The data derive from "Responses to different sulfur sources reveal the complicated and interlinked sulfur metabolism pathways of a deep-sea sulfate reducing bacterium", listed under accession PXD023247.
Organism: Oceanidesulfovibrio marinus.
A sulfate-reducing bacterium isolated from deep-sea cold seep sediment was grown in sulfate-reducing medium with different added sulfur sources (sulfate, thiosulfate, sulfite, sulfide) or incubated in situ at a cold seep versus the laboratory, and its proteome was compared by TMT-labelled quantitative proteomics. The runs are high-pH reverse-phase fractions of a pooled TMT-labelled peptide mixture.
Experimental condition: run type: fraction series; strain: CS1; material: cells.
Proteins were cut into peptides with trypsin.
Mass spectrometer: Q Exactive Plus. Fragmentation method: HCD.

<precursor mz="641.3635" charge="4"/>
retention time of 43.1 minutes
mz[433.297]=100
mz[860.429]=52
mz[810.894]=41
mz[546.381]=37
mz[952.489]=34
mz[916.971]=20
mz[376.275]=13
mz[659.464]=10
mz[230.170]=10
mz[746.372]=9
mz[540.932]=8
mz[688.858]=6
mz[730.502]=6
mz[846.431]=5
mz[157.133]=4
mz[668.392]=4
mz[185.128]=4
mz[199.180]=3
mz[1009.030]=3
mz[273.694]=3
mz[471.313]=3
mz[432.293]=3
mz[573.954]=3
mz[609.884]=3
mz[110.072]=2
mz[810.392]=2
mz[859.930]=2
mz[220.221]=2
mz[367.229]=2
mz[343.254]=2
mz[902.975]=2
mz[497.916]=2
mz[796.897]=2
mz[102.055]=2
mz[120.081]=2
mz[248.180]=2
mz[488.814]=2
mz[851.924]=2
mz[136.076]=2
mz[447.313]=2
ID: (tmt)-HVELGREPNDDEVIAILGK(tmt) [0.99]
Elemental formula: C107[13C]8H190N28[15N]2O35
Precursor mass error: +1.2 ppm
Bond coverage: 10 of 18
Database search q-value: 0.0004
Order taken from the database: V2-D10
Marked peaks:
102.055 → imm E
110.072 → imm H
157.133 → internal IA-CO
185.128 → internal IA
230.170 → intact tag
273.694 → y3++
367.229 → b1
376.275 → y1
433.297 → y2
497.916 → b11+++
540.932 → b12+++
546.381 → y3
573.954 → b13+++
659.464 → y4
688.858 → b10++
730.502 → y5
746.372 → b11++
810.894 → b12++
860.429 → b13++
916.971 → b14++
952.489 → b15++
1009.030 → b16++